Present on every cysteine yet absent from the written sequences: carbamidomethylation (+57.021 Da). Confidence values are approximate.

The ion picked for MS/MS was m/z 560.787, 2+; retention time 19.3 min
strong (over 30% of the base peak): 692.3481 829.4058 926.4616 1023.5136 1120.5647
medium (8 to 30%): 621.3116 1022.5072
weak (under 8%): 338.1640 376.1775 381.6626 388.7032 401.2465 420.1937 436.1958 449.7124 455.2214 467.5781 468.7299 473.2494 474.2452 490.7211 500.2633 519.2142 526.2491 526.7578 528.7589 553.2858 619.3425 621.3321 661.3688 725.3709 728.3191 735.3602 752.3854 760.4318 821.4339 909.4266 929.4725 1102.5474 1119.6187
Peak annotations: 474.2452 is y4; 621.3116 is y5; 692.3481 is y6; 829.4058 is y7; 926.4616 is y8; 1023.5136 is y9; 500.2633 is b5; 338.1640 is y6-NH3++; 909.4266 is y8-NH3; 455.2214 is y8-NH3++; 1120.5647 is parent
Possible peptides:
  PPPHAFGNQR [99%]
Modifications: none; Chemical formula: C50H73N17O13; Calculated mass: 1119.5574 Da; Matched intensity: 82%; Bond coverage: 6 of 9; Measured neutral mass: 1119.559 Da; Termini: one end was not made by the enzyme

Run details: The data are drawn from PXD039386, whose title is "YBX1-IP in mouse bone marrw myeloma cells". The sample was obtained from Mus musculus. Cell lysis, YBX1 immunoprecipitation, SDS-PAGE, in-gel reduction (DTT), alkylation (iodoacetamide) and trypsin digestion, peptide extraction with acetonitrile/formic acid; LC-MS/MS on Q Exactive HF. Experimental condition: material: bone marrow myeloma cells; treatment: immunoprecipitation with anti-YBX1 antibody; extract: YBX1 immunoprecipitate, in-gel trypsin digest. The proteins were cleaved with trypsin. Fragmentation was carried out by CID, with Q Exactive HF as the instrument.